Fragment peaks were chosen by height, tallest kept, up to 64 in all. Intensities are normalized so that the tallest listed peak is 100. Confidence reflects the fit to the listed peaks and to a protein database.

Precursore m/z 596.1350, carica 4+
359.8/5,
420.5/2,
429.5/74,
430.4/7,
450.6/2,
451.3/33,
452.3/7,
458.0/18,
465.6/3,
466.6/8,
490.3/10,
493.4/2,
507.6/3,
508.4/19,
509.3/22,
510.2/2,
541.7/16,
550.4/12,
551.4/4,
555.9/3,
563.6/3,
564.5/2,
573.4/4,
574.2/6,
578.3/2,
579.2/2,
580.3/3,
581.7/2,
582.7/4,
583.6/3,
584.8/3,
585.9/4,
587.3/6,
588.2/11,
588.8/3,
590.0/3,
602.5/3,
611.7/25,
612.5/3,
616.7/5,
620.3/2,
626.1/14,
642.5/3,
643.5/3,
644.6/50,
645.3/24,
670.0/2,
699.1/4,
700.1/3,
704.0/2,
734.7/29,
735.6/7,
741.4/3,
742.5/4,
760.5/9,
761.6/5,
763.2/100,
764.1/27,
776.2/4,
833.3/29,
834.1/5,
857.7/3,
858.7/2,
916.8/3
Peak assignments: [(451.3, "y(1)"), (550.4, "y(2)"), (760.5, "y(4)"), (857.7, "y(5)"), (429.5, "y(5)++"), (458.0, "y(6)++"), (734.7, "b(8)++"), (763.2, "b(9)++"), (452.3, "y(1) 13C"), (551.4, "y(2) 13C"), (761.6, "y(4) 13C")]
Ranked matches: {"[TMTpro]-K[TMTpro]QGTIFLAGPPLVK[TMTpro]": "very strong, 99%"}
Mods: a TMTpro tag on the N-terminus, a TMTpro tag on K1 and a TMTpro tag on K14; Chemical formula: C94[13C]21H192N20[15N]6O26; Precursor error: +3.4 ppm; Backbone bonds with an ion: 5 of 13; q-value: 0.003; Source protein: Methylcrotonoyl-CoA carboxylase beta chain, mitochondrial (MCCC2, Q9HCC0); Taxon: Homo sapiens; Observed mass: 2380.511 Da; Order taken from the database: K1-A8, P11-L12

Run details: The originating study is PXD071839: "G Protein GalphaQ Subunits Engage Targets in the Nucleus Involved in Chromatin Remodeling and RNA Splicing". Sample organism: Homo sapiens. Experimental condition: strain: HEK293A; material: cells; extract: streptavidin pulldown of biotinylated proteins; multiplexed conditions: Galphaq(Q209L)-TurboID, Galphaq(wild type)-TurboID, TurboID-CaaX control. Digestion enzyme: trypsin. Acquisition: CID on Orbitrap Fusion. Fragments were measured at unit resolution, so match them within 0.5 m/z.